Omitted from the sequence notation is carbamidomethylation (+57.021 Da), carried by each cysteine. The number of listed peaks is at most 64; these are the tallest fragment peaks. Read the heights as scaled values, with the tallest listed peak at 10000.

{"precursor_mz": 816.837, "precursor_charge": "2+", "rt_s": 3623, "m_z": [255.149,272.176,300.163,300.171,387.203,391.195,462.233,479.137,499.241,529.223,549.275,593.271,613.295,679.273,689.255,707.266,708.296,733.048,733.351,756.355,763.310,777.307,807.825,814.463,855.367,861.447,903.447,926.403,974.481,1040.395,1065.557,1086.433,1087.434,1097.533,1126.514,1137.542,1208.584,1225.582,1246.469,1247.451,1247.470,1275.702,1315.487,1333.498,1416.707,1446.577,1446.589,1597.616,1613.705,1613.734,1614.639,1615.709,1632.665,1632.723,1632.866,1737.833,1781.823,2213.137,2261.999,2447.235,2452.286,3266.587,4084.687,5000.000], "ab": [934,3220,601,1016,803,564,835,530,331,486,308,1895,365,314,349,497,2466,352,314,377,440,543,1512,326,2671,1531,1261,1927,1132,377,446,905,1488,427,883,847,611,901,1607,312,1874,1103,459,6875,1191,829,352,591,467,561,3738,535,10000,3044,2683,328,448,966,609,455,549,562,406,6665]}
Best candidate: WISCCAFDMATDR (confidence 0.99)
Mods: only the fixed ones | Elemental formula: C68H101N19O22S3 | Monoisotopic mass: 1631.6531 Da | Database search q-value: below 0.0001 | Observed mass: 1631.659 Da | Stretches of unproven order: T11-R13
Peak identities:
mz,ion
1632.665,p
1333.498,y11
272.176,a2
855.367,y7
708.296,y6
926.403,y8
593.271,y5
1247.470,y10 M+1
1246.469,y10
807.825,p-H2O²⁺
300.171,b2
1086.433,y9
462.233,y4
1446.577,y12
387.203,b3
391.195,y3
479.137,SCCA internal
707.266,b5
529.223,b4-H2O
1315.487,y11-H2O
1040.395,b8
689.255,b5-H2O
679.273,a5

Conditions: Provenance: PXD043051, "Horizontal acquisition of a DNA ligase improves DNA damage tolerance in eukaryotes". This sample is of Adineta vaga origin. Sample details: material: whole animal soluble protein extract. The protease here was trypsin. Instrument for these spectra: timsTOF Pro.